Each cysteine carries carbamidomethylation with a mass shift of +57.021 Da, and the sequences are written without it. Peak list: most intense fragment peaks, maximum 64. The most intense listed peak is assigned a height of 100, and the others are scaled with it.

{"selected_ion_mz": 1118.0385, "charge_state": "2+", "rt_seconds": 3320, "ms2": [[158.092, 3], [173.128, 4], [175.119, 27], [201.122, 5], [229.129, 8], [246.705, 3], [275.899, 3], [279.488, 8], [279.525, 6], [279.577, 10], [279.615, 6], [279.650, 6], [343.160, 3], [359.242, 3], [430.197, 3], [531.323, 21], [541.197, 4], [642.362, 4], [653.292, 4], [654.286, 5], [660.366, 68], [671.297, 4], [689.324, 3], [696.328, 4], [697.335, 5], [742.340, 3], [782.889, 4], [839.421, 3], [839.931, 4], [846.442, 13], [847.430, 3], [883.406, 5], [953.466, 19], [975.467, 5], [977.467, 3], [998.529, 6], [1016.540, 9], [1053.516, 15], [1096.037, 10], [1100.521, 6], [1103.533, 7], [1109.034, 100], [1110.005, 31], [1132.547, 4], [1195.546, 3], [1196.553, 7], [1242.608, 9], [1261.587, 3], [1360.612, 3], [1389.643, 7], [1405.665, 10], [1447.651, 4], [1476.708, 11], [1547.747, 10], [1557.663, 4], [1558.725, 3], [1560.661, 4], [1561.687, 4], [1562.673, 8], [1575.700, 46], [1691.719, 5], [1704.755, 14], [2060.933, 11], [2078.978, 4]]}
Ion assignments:
158.092  y1-NH3
175.119  y1
229.129  y2-NH3
359.242  y3
531.323  y5
541.197  b5-NH3
642.362  y6-H2O
653.292  b6-H2O
654.286  b6-NH3
660.366  y6
671.297  b6
742.340  b7
782.889  y14 2+
839.421  y15 2+
846.442  y8
953.466  y17 2+
975.467  y9
1053.516  y19 2+
1103.533  y10
1109.034  prec-H2O 2+
1132.547  b10
1242.608  b11-H2O
1389.643  b12
1405.665  y12-NH3
1476.708  y13-NH3
1547.747  y14-NH3
1557.663  b14-H2O
1575.700  b14
1704.755  b15
2060.933  b19
What it could be:
  EAENNLAAYRQEADEATLAR [99%]
Modified residues: none
Formula: C92H147N29O36
Monoisotopic mass: 2234.0564 Da
Mass error: +2.7 ppm
Intensity explained: 70%
Bond coverage: 12 of 19
Termini: one end was not made by the enzyme
Residues whose order the peaks leave open: A2-E3, A8-R10, A13-D14, A16-T17, L18-A19

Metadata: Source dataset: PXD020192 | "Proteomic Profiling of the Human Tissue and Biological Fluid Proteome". The sample material stems from Homo sapiens. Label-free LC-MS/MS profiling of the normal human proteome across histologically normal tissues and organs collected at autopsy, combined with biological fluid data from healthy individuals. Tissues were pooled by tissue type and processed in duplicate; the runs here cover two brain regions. Experimental condition: material: medulla oblongata; clinical group: normal. Peptides were generated by digestion with trypsin. MS/MS on Q Exactive HF, fragmentation by HCD.